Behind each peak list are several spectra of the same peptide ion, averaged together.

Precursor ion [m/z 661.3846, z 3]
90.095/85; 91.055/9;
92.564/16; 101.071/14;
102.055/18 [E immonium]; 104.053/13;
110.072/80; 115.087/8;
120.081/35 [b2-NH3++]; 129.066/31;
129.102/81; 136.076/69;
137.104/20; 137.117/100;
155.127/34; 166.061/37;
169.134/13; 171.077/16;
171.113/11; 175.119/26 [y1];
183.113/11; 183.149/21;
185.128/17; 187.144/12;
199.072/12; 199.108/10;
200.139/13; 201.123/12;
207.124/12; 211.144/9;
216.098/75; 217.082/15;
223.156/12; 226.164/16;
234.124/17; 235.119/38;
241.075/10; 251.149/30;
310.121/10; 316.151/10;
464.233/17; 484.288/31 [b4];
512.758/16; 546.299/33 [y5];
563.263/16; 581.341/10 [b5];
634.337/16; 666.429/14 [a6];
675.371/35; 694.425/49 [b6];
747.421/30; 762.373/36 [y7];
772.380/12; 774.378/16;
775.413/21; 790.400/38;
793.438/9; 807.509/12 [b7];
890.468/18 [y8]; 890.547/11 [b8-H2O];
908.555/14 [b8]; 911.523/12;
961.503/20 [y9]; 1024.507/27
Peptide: RVVEPLITLAKTDSVANR
Probability correct: 0.99
Not ruled out: none close
Molecular formula: C86H152N26O27
Calculated monoisotopic mass: 1981.1320 Da
Backbone bonds with an ion: 10 of 17
From protein: Large ribosomal subunit protein bL17 (rplQ, P0AG44)
Taxon: Escherichia coli

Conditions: Species: Escherichia coli. The technique used to fragment the peptides was HCD.